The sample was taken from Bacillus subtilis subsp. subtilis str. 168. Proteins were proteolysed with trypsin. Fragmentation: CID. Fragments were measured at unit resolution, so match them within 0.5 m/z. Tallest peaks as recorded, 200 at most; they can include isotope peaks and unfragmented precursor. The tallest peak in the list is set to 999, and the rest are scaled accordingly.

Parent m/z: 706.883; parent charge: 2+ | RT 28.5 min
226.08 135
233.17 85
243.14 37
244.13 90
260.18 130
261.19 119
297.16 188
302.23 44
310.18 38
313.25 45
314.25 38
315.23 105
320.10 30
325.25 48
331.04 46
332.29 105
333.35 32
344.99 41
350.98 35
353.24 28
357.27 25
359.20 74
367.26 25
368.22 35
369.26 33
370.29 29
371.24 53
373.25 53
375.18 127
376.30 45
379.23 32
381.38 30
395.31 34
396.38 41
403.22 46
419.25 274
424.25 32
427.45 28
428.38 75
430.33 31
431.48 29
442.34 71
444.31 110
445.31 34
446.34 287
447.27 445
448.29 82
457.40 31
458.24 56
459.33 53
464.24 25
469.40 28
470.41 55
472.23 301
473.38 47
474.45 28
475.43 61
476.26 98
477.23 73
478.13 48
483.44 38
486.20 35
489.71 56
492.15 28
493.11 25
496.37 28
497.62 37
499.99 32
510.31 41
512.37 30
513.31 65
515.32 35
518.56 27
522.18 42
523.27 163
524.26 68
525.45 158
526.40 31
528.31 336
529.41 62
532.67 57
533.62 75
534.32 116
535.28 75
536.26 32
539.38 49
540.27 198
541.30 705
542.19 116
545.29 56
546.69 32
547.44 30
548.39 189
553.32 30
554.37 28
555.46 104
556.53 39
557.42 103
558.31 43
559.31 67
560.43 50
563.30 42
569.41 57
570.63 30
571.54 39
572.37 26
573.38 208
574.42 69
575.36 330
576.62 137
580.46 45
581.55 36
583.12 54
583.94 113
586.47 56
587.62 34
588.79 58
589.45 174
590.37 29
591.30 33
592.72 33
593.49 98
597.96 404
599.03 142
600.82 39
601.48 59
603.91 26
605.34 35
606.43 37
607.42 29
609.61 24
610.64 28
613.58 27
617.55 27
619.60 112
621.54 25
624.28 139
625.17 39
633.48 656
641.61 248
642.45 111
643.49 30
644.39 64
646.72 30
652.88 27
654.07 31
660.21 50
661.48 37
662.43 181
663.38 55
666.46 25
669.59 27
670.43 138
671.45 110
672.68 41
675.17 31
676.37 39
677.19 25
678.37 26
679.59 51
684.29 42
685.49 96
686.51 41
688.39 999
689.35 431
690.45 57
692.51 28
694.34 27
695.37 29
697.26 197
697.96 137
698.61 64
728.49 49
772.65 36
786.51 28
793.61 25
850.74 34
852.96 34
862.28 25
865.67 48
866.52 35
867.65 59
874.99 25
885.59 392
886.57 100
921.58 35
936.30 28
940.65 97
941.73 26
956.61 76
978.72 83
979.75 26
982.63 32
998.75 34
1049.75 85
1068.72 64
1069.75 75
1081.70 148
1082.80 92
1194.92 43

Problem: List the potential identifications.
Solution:
  SEKKPDSLPVLAE: very high, 99%

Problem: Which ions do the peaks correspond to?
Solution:
| m/z | ion |
|---|---|
| 332.29 | y3 |
| 528.31 | y5 |
| 529.41 | y5 iso1 |
| 541.30 | b10++ |
| 597.96 | b11++ |
| 633.48 | b12++ |
| 641.61 | y6 |
| 642.45 | y6 iso1 |
| 685.49 | b6 |
| 686.51 | b6 iso1 |
| 697.96 | prec-H2O++ |
| 728.49 | y7 |
| 885.59 | b8 |
| 886.57 | b8 iso1 |
| 940.65 | y9 |
| 941.73 | y9 iso1 |
| 982.63 | b9 |
| 1068.72 | y10 |
| 1081.70 | b10 |
| 1082.80 | b10 iso1 |